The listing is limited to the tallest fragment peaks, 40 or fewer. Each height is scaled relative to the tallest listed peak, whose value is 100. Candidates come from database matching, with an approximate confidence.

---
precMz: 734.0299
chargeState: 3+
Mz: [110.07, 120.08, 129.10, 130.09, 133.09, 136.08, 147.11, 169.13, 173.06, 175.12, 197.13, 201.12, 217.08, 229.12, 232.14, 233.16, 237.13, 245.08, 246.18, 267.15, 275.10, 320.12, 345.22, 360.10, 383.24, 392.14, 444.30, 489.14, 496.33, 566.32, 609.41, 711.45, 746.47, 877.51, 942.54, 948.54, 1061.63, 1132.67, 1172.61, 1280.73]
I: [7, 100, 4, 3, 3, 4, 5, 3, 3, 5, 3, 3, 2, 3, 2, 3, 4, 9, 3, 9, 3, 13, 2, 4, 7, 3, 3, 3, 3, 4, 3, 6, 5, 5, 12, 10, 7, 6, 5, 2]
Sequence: DGFLDEDEFALAMHLIHVK (99%)
Theoretical neutral mass: 2199.0670 Da
Share of listed intensity explained: 75%
Backbone bonds with an ion: 12 of 18
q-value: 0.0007
Stretches of unproven order: D1-G2, L4-F9
Assigned peaks:
ion	m/z
imm F	120.08
b3	320.12
y8	948.54
int(DE)	245.08
y9	1061.63
y3	383.24
imm H	110.07
y10	1132.67
y1	147.11
y7	877.51
y6	746.47
int(DED)	360.10
y1-H2O	129.10
int(HV)	237.13
y2	246.18
y4	496.33
int(LD)	229.12
int(LD-CO)	201.12
y5	609.41
b2	173.06
int(DEDE)	489.14
int(DEF)	392.14
y1-NH3	130.09
int(DE-CO)	217.08

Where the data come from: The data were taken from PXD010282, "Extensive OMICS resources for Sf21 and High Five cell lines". Organisms in this study: Spodoptera frugiperda and Trichoplusia ni. Sample details: strain: Sf21; material: cells; extract: tryptic peptides, high pH reversed-phase prefractionated; method: MaxQuant Andromeda peak list, HCD FTMS. Enzyme used for proteolysis: trypsin. These are deconvoluted peaks, so an ion of higher charge, the precursor included, can appear at its 1+ m/z.